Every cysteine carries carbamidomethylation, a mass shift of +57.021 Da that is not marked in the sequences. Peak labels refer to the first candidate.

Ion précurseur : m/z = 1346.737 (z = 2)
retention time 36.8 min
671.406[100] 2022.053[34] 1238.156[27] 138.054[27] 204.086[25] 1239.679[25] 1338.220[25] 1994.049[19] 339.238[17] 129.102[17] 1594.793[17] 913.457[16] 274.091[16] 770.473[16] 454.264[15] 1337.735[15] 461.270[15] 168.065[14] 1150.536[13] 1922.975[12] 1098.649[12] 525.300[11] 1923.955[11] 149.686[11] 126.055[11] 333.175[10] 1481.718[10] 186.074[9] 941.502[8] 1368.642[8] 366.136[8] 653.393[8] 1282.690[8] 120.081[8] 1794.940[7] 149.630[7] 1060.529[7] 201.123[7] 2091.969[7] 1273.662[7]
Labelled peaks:
120.081 → F immonium
129.102 → y1-18
201.123 → y2-17
333.175 → y3
339.238 → internal PLK
454.264 → internal PLKD
461.270 → y4
525.300 → internal PLKDA
653.393 → y6-18
671.406 → y6
770.473 → y7
1098.649 → y10
1150.536 → b10
1238.156 → b22(2+)
1239.679 → y22(2+)
1273.662 → b23(2+)
1337.735 → precursor-18(2+)
1338.220 → precursor-17(2+)
1368.642 → b12
1481.718 → b13
1594.793 → b14
1922.975 → b17
1994.049 → a18
2022.053 → b18
Suggested sequence: VDFTLSSERDFALLSLQVPLKDAK, probability 99%
Mods: none | Calculated mass: 2691.4483 Da | Neutral mass: 2691.459 Da

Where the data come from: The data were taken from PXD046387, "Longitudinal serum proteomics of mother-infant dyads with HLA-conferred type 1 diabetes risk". The sample analysed here came from Homo sapiens. Sample details: material: serum; clinical group: HLA-conferred type 1 diabetes risk; time: time of delivery. Proteins were cut into peptides with trypsin. Instrument and fragmentation method: Q Exactive HF, HCD.